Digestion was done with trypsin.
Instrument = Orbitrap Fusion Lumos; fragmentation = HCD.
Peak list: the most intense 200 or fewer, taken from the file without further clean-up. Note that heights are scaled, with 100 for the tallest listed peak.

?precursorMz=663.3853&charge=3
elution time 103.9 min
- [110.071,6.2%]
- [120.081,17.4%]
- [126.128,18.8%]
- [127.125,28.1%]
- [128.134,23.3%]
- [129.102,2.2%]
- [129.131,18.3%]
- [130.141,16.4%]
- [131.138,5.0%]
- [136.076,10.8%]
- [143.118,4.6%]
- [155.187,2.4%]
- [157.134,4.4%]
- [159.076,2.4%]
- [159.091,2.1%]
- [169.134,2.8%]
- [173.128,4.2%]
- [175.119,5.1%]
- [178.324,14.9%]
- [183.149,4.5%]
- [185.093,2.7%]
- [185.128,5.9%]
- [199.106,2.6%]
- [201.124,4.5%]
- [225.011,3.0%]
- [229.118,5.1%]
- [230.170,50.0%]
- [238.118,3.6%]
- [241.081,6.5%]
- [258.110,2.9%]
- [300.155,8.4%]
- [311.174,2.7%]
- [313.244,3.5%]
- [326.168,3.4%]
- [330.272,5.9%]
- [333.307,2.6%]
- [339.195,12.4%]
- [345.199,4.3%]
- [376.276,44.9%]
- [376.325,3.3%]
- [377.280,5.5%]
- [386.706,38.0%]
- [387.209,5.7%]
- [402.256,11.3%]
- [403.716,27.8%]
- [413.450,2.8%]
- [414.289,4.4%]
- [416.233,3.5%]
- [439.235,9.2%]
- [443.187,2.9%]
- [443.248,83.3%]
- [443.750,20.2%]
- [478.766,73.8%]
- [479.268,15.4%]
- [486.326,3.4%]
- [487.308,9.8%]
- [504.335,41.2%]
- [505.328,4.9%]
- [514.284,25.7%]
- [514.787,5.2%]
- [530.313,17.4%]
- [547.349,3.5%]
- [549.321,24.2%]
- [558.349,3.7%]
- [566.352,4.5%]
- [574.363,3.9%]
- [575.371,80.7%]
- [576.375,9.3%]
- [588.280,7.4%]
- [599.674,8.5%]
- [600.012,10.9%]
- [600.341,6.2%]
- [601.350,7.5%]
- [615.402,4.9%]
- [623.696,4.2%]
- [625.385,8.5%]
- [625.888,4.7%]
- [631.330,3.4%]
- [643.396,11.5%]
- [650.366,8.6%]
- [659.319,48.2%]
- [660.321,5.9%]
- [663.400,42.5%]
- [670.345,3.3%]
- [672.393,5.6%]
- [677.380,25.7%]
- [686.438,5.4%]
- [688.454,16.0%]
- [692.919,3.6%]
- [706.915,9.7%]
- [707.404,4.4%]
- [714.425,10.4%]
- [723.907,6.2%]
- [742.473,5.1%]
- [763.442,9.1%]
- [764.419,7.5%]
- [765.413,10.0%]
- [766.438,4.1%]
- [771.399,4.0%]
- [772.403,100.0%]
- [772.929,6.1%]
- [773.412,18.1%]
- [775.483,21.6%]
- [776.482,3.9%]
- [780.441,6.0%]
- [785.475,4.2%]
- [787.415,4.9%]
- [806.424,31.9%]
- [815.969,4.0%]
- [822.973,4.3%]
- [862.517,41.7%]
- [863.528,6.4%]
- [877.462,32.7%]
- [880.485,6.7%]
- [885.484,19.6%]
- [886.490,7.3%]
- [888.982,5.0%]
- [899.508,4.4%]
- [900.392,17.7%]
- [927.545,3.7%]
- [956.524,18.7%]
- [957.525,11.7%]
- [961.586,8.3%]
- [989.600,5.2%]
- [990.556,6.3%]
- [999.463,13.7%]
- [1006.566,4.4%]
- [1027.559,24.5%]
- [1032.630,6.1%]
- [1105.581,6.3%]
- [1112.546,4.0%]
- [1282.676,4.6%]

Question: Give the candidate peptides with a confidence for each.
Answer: [TMT6plex]-N[Deamidated]DGAAILAAVSSIAQK[TMT6plex] - secure

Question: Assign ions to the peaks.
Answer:
* 126.128 = reporter ion
* 127.125 = reporter ion
* 128.134 = reporter ion
* 129.131 = reporter ion
* 130.141 = reporter ion
* 131.138 = reporter ion
* 230.170 = tag ion
* 345.199 = b1
* 376.276 = y1
* 377.280 = y1 13C
* 486.326 = y2-H2O
* 487.308 = y2-NH3
* 504.335 = y2
* 558.349 = y3-NH3
* 575.371 = y3
* 576.375 = y3 13C
* 588.280 = b4
* 659.319 = b5
* 660.321 = b5 13C
* 688.454 = y4
* 772.403 = b6
* 773.412 = b6 13C
* 775.483 = y5
* 776.482 = y5 13C
* 862.517 = y6
* 863.528 = y6 13C
* 885.484 = b7
* 886.490 = b7 13C
* 956.524 = b8
* 957.525 = b8 13C
* 961.586 = y7
* 1027.559 = b9
* 1032.630 = y8
* 1282.676 = b12-H2O